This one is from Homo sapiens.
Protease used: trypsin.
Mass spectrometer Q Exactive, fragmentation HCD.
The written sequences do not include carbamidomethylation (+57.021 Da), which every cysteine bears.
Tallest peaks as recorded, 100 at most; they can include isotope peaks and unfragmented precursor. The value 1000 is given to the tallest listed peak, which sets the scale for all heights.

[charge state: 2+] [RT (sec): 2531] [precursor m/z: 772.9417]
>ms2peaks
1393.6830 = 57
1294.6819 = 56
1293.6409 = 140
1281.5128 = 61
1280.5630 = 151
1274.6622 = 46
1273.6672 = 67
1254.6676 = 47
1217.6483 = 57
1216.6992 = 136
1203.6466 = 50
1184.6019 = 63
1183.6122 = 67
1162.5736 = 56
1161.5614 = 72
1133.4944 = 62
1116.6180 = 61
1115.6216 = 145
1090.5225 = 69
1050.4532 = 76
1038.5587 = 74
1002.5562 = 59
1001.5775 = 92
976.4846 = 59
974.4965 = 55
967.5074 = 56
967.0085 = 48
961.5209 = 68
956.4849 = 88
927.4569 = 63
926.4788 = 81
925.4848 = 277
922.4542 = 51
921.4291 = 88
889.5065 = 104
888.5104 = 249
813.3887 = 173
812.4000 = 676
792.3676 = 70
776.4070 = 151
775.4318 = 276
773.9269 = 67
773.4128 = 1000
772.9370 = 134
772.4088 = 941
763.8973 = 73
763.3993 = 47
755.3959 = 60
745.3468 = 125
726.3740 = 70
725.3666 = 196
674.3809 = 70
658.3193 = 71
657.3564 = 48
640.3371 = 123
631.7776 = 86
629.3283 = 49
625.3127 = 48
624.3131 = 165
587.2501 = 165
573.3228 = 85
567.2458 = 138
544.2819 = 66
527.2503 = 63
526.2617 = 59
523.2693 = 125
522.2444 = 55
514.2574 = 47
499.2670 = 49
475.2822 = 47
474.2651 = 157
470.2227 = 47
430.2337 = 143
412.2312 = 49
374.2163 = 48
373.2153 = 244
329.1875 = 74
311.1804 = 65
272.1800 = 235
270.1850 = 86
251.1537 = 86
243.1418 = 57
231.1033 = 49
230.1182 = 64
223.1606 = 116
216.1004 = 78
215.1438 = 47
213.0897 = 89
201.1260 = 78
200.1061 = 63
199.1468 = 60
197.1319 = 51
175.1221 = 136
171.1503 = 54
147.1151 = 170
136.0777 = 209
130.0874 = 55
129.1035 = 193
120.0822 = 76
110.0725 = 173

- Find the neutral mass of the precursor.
  1543.869 Da; that is (m/z − 1.00728) times 2.

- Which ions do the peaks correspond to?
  {"147.1151": "y1 +K", "373.2153": "y3 +PE", "474.2651": "y4 +T", "573.3228": "y5 +V", "674.3809": "y6 +T", "775.4318": "y7 +T", "888.5104": "y8 +I", "1001.5775": "y9 +L", "1115.6216": "y10 +N", "1216.6992": "y11 +T", "201.1260": "b2 +IS", "329.1875": "b3 +Q", "430.2337": "b4 +T", "544.2819": "b5 +N", "657.3564": "b6 +L", "129.1035": "y1-H2O", "130.0874": "y1-NH3", "311.1804": "b3-H2O", "412.2312": "b4-H2O", "526.2617": "b5-H2O", "527.2503": "b5-NH3", "640.3371": "b6-NH3", "772.9370": "precursor 2+", "374.2163": "y3 iso1", "889.5065": "y8 iso1", "1116.6180": "y10 iso1"}

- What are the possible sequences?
  ISQTNLITTVTPEK - 0.99

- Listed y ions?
  y1, y3, y4, y5, y6, y7, y8, y9, y10 and y11.

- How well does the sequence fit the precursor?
  Since the calculated m/z is 772.9301, the error works out to +14.9 ppm.